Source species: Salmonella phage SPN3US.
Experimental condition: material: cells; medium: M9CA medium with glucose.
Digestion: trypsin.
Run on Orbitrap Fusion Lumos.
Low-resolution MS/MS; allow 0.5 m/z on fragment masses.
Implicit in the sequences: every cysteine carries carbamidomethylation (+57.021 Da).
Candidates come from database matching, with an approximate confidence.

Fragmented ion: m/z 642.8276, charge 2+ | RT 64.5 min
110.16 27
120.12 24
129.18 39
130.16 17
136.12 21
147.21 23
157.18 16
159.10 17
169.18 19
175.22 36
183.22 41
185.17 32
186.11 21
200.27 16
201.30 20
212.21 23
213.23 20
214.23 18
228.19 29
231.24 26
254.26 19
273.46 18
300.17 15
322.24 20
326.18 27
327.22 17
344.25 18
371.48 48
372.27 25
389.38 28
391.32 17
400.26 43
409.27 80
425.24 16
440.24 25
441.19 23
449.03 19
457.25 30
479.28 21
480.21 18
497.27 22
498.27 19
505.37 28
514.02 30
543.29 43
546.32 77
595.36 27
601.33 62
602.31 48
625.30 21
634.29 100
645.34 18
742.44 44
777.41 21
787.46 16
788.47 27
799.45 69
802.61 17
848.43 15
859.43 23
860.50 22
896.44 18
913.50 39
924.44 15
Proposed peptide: (pyro)-QFLNGPVHSFR, 0.99
Calculated mass: 1283.6411 Da | Share of listed intensity explained: 39% | Backbone bonds with an ion: 9 of 10 | Measured neutral mass: 1283.641 Da
Fragment assignments:
110.16 27 immonium H
120.12 24 immonium F
129.18 39 ?
130.16 17 ?
136.12 21 ?
147.21 23 ?
157.18 16 y1-H2O
159.10 17 ?
169.18 19 ?
175.22 36 y1
183.22 41 ?
185.17 32 ?
186.11 21 ?
200.27 16 ?
201.30 20 ?
212.21 23 ?
213.23 20 ?
214.23 18 ?
228.19 29 ?
231.24 26 a2
254.26 19 ?
273.46 18 ?
300.17 15 ?
322.24 20 y2
326.18 27 ?
327.22 17 ?
344.25 18 a3
371.48 48 ?
372.27 25 b3
389.38 28 ?
391.32 17 ?
400.26 43 y7++
409.27 80 y3
425.24 16 ?
440.24 25 ?
441.19 23 ?
449.03 19 ?
457.25 30 y8++
479.28 21 ?
480.21 18 ?
497.27 22 ?
498.27 19 ?
505.37 28 ?
514.02 30 y9++
543.29 43 b5
546.32 77 y4
595.36 27 ?
601.33 62 ?
602.31 48 ?
625.30 21 ?
634.29 100 ?
645.34 18 y5
742.44 44 y6
777.41 21 ?
787.46 16 ?
788.47 27 ?
799.45 69 y7
802.61 17 ?
848.43 15 a8
859.43 23 b8-NH3
860.50 22 ?
896.44 18 y8-NH3
913.50 39 y8
924.44 15 ?